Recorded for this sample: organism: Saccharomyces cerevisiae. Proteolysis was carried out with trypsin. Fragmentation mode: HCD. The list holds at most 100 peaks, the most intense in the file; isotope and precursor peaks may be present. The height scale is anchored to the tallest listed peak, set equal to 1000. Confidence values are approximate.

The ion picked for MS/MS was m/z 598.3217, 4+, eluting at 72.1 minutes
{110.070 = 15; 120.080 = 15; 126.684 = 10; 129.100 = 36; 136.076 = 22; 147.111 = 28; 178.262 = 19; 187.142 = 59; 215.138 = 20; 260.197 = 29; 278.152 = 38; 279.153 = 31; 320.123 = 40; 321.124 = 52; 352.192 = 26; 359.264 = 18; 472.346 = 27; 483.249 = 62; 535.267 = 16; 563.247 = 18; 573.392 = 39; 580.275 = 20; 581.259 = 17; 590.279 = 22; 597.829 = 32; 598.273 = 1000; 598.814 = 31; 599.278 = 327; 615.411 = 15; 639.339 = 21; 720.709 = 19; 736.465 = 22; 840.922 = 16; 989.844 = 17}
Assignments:
147.111: y1
260.197: y2
359.264: y3
472.346: y4
573.392: y5
736.465: y6
215.138: b2
352.192: b3
129.100: y1-H2O
187.142: a2
110.070: H immonium
136.076: Y immonium
Best match: TIHLTKPTKEEM(ox)DNYTLVLK
ID confidence: fairly confident
Calculated mass: 2389.2563 Da | Share of listed intensity explained: 16% | Bonds covered: 8 of 19 | Neutral mass: 2389.258 Da